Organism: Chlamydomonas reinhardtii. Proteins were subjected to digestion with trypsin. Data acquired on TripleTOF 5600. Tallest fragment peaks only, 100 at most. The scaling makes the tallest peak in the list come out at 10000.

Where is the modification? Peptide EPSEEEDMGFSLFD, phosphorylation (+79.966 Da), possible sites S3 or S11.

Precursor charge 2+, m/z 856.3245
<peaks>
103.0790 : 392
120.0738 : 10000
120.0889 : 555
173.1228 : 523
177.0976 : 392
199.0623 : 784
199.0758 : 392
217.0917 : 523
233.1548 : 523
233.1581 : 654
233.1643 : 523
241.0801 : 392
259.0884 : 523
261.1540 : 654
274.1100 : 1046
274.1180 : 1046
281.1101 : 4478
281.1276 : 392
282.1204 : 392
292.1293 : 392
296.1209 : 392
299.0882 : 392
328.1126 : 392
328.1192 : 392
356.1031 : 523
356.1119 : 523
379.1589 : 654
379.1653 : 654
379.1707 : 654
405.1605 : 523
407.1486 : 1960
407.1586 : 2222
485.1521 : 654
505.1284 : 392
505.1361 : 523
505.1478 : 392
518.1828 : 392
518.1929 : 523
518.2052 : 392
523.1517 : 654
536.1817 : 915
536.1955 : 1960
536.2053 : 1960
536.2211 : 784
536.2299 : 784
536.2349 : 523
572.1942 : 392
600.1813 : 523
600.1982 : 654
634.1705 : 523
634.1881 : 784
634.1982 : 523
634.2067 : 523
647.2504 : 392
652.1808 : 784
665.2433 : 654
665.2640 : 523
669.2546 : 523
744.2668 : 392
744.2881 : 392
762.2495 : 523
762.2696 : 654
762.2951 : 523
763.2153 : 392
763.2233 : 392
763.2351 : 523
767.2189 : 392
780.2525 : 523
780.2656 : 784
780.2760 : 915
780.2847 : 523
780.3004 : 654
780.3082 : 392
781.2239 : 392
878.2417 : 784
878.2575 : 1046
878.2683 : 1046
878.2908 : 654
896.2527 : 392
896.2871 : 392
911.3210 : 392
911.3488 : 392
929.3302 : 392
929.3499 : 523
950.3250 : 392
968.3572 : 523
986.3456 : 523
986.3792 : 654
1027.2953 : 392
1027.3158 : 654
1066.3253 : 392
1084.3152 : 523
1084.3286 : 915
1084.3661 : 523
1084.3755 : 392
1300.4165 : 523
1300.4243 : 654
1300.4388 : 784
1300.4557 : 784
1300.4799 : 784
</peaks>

Assigned site S3: EPS[+79.9663]EEEDMGFSLFD. What is seen for b(4) at 523.1517, b(5) at 652.1808 and b(9) at 1084.3152 fits S3 and does not fit S11.

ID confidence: high
Peaks accounted for: y(2) 281.1101, b(3)-H3PO4 296.1209, b(4)-H2O 505.1361, b(4) 523.1517, b(5)-H2O 634.1705, b(5) 652.1808, b(6)-H2O 763.2153, b(6) 781.2239, b(7)-H2O 878.2417, b(7) 896.2527, b(8)-H3PO4 929.3302, b(9)-H3PO4 986.3456, b(8) 1027.2953, b(9) 1084.3152, b(11)-H2O 1300.4165, y(11)-H2O 1300.4799